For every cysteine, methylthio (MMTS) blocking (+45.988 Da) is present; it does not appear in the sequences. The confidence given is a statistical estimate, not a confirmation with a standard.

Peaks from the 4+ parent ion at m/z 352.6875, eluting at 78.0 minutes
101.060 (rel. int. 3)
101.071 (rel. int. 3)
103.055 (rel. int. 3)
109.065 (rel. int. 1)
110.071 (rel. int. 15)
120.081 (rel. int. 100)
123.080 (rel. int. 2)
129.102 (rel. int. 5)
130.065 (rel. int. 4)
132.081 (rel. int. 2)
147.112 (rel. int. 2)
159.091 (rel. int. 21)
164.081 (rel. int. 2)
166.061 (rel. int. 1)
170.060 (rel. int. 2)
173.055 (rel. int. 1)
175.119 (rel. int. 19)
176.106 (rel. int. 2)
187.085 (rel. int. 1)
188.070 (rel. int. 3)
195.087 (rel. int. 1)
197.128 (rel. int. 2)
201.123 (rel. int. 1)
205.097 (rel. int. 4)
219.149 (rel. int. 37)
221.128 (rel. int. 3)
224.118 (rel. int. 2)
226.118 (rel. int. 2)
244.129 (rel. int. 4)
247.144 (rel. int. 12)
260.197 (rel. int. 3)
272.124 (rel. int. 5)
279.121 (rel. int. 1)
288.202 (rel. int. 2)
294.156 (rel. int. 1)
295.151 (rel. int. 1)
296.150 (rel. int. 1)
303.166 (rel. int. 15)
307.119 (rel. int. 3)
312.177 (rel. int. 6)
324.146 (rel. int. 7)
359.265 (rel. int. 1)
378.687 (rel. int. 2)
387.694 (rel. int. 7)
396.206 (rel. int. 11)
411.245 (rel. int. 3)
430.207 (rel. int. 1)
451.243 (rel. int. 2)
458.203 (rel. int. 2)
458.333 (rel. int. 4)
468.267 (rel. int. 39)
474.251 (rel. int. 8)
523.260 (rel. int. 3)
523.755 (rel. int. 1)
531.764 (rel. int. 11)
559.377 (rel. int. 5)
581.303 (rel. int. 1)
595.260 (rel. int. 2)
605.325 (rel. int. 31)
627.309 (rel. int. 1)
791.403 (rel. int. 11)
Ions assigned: 110.071 [H immonium] | 120.081 [F immonium] | 159.091 [W immonium] | 173.055 [internal N(deam)G] | 175.119 [y1] | 195.087 [internal HG] | 219.149 [a2] | 247.144 [b2] | 272.124 [internal VN(deam)G] | 294.156 [internal HGV] | 295.151 [y2-NH3] | 296.150 [internal WH-CO] | 303.166 [y5^2] | 312.177 [y2] | 324.146 [internal WH] | 387.694 [y6-NH3^2] | 396.206 [y6^2] | 411.245 [y3] | 451.243 [y4-NH3] | 458.203 [internal N(deam)GVW] | 468.267 [y4] | 474.251 [y8^2] | 531.764 [y9^2] | 581.303 [y10^2] | 605.325 [y5] | 791.403 [y6]
Best candidate: VFVN(deam)GVWHGVHR
Confidence: very strong, 99%
Alternatives: -
Mods: deamidation on N4; Elemental formula: C66H94N20O15; Share of listed intensity explained: 81%; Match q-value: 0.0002; Protein: DNA-directed RNA polymerase II subunit RPB2 (RPB2, P08518); Protein positions: 580-591; Species: Saccharomyces cerevisiae; Residues whose order the peaks leave open: V1-F2, G5-V6

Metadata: The origin of the sample is Saccharomyces cerevisiae. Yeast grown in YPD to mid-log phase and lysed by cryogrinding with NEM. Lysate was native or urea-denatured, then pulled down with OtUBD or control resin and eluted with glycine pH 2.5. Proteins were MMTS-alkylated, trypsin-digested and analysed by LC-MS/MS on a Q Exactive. Experimental condition: material: whole cell lysate, affinity pulldown eluate; medium: YPD; time: mid-exponential phase. The proteins had been digested by trypsin. What were the spectra measured on? Q Exactive.